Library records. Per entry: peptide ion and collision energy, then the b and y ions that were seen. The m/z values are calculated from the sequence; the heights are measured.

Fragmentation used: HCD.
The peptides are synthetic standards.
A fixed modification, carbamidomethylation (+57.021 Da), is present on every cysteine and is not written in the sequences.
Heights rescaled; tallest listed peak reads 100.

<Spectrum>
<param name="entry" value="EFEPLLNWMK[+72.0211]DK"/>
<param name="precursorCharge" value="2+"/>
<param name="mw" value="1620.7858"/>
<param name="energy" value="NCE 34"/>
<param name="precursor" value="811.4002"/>
<mz>147.113 262.140 277.118 406.161 462.256 503.214 593.296 608.823 616.298 779.376 893.419 1006.503 1119.587 1216.639 1345.682</mz>
<rel_int>15 20 42 6 55 2 49 22 3 48 75 72 27 100 8</rel_int>
<ann>"y1" "y2" "b2" "b3" "y3" "b4" "y4" "y9++" "b5" "y5" "y6" "y7" "y8" "y9" "y10"</ann>
</Spectrum>

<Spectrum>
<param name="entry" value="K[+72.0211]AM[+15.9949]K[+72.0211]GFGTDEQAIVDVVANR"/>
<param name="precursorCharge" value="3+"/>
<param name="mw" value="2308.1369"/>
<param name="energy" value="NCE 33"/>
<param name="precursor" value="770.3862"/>
<mz>175.119 272.160 289.162 338.670 360.199 412.205 419.196 440.715 459.267 491.239 548.753 558.336 613.274 619.312 673.363 676.333 712.822 772.431 823.402 880.423 885.515 956.552 981.471 1084.611 1096.498 1213.654 1225.541 1353.599 1424.636</mz>
<rel_int>15 6 6 2 18 2 15 4 28 4 7 45 8 10 68 14 26 100 28 7 55 38 8 8 12 2 7 3 7</rel_int>
<ann>"y1" "b2" "y2" "b5++" "y3" "b6++" "b3" "b7++" "y4" "b8++" "b9++" "y5" "b10++" "b4" "y6" "b5" "b12++" "y7" "b6" "b7" "y8" "y9" "b8" "y10" "b9" "y11" "b10" "b11" "b12"</ann>
</Spectrum>

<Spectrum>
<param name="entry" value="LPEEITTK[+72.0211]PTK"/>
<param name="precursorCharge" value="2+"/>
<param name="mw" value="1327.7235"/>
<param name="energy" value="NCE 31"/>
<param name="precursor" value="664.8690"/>
<mz>147.113 211.144 248.160 323.692 340.187 345.213 430.758 469.229 541.292 545.329 582.313 591.816 608.327 646.377 747.425 860.509 989.551 1118.594 1182.625 1215.647</mz>
<rel_int>50 30 14 5 31 82 3 59 12 12 27 10 100 49 39 51 47 62 2 11</rel_int>
<ann>"y1" "b2" "y2" "y5++" "b3" "y3" "y7++" "b4" "b9++" "y4" "b5" "b10++" "y10++" "y5" "y6" "y7" "y8" "y9" "b10" "y10"</ann>
</Spectrum>

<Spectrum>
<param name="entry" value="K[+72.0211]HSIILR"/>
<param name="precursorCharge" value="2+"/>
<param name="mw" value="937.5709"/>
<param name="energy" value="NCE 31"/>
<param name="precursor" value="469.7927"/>
<mz>175.119 288.203 301.205 338.182 369.735 401.287 538.298 601.403 651.382 738.462 764.466</mz>
<rel_int>46 11 1 63 100 23 23 71 14 32 4</rel_int>
<ann>"y1" "y2" "y5++" "b2" "y6++" "y3" "b4" "y5" "b5" "y6" "b6"</ann>
</Spectrum>

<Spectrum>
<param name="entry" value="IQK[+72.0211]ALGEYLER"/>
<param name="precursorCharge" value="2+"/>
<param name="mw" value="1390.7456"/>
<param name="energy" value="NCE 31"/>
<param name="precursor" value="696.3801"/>
<mz>175.119 242.150 304.162 342.208 417.246 440.232 442.266 488.261 513.303 575.809 580.309 626.387 639.838 683.409 709.352 766.373 879.457 950.494 975.515 1150.610 1278.669</mz>
<rel_int>43 60 4 1 10 2 47 1 15 4 20 1 4 1 9 78 53 93 1 100 2</rel_int>
<ann>"y1" "b2" "y2" "b6++" "y3" "y7++" "b3" "b8++" "b4" "y9++" "y4" "b5" "y10++" "b6" "y5" "y6" "y7" "y8" "b8" "y9" "y10"</ann>
</Spectrum>

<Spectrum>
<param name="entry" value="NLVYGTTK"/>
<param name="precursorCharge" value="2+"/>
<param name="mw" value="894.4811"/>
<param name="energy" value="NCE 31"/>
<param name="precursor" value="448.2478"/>
<mz>147.113 228.134 248.160 285.150 327.203 334.684 349.208 406.230 569.293 668.361 749.383 781.445</mz>
<rel_int>16 44 16 1 17 3 7 34 83 100 1 5</rel_int>
<ann>"y1" "b2" "y2" "y5++" "b3" "y6++" "y3" "y4" "y5" "y6" "b7" "y7"</ann>
</Spectrum>